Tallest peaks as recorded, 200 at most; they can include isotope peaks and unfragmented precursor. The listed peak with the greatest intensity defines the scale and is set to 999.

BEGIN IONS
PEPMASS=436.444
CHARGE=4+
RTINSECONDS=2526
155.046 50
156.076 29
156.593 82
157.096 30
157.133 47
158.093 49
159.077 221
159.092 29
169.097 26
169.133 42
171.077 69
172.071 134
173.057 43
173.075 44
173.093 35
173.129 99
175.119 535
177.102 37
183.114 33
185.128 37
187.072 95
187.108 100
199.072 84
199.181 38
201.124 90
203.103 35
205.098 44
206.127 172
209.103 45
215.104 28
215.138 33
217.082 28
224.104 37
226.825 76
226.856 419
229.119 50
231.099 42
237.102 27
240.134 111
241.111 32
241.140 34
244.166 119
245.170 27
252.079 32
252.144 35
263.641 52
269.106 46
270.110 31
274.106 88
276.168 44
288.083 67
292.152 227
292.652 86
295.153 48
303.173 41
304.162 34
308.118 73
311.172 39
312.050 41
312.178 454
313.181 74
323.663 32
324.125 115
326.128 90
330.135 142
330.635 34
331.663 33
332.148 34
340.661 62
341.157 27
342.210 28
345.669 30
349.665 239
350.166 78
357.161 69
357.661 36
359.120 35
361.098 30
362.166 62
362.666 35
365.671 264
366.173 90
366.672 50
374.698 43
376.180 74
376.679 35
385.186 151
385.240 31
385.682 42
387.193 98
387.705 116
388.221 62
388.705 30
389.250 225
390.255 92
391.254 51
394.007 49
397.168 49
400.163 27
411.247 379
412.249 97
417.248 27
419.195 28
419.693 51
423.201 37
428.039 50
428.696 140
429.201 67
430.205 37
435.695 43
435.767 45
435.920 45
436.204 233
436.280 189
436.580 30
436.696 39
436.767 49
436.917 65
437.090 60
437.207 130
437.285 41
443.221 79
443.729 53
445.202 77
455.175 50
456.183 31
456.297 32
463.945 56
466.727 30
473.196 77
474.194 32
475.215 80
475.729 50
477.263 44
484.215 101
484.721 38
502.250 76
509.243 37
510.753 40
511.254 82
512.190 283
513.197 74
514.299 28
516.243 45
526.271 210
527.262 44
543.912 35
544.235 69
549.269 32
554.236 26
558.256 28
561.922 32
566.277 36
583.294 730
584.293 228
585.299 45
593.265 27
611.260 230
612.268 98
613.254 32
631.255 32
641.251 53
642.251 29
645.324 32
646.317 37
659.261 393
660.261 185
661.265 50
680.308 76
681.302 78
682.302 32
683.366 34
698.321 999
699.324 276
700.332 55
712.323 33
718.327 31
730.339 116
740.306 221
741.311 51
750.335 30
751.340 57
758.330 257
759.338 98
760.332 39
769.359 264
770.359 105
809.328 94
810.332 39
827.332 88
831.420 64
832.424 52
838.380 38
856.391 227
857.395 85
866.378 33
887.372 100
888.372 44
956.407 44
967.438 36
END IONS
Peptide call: FGMHADVESADGDVHR - 99%
Formula: C72H107N23O26S
Matched intensity: 56%
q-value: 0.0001
Protein's organism: Escherichia coli
Measured neutral mass: 1741.747 Da
Peak assignments: 698.321 is y6, 583.294 is y5, 175.119 is y1, 312.178 is y2, 659.261 is b6, 411.247 is y3, 699.324 is y6 13C, 769.359 is y7, 758.330 is b7, 349.665 is y6^2+, 584.293 is y5 13C, 292.152 is y5^2+, 856.391 is y8, 159.077 is internal SA, 526.271 is y4, 660.261 is b6 13C, 206.127 is y3^2+, 385.186 is y7^2+, 330.135 is b6^2+, 428.696 is y8^2+, 730.339 is a7, 770.359 is y7 13C, 484.215 is y9-18^2+, 887.372 is b8, 187.108 is internal DV-28, 759.338 is b7 13C, 412.249 is y3 13C, 187.072 is internal AD, 326.128 is internal GMH, 201.124 is internal VE-28, 274.106 is internal SAD, 292.652 is y5^2+ 13C, 857.395 is y8 13C, 199.072 is internal ES-18, 156.593 is y2^2+, 681.302 is y6-17, 350.166 is y6^2+ 13C, 445.202 is a4, 473.196 is b4, 680.308 is y6-18, 313.181 is y2 13C, 376.180 is y7-18^2+, 544.235 is b5, 288.083 is internal DGD, 429.201 is y8^2+ 13C, 340.661 is y6-18^2+, 700.332 is y6 13C2, 641.251 is b6-18, 263.641 is y4^2+, 419.693 is y8-18^2+, 661.265 is b6 13C2, 229.119 is internal VE, 397.168 is internal GMHA, 158.093 is y1-17, 295.153 is y2-17, 269.106 is internal MH, 209.103 is internal HA, 585.299 is y5 13C2, 516.243 is a5, 205.098 is b2, 888.372 is b8 13C, 173.057 is internal DG, 838.380 is y8-18, 484.721 is y9-18^2+ 13C, 423.201 is internal HADV, 509.243 is y4-17, 177.102 is a2, 359.120 is internal ADGD, 376.679 is y7-18^2+ 13C, 330.635 is b6^2+ 13C, 682.302 is y6-17 13C, 241.111 is internal MH-28, 157.096 is y2^2+ 13C, 642.251 is b6-18 13C, 215.104 is internal DV, 217.082 is internal ES, 237.102 is b4^2+

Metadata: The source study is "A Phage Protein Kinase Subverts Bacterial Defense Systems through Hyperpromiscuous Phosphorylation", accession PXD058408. organism=Escherichia coli. Recorded for this sample: material: cells. Digestion of the proteins employed trypsin. The experiment used HCD for fragmentation.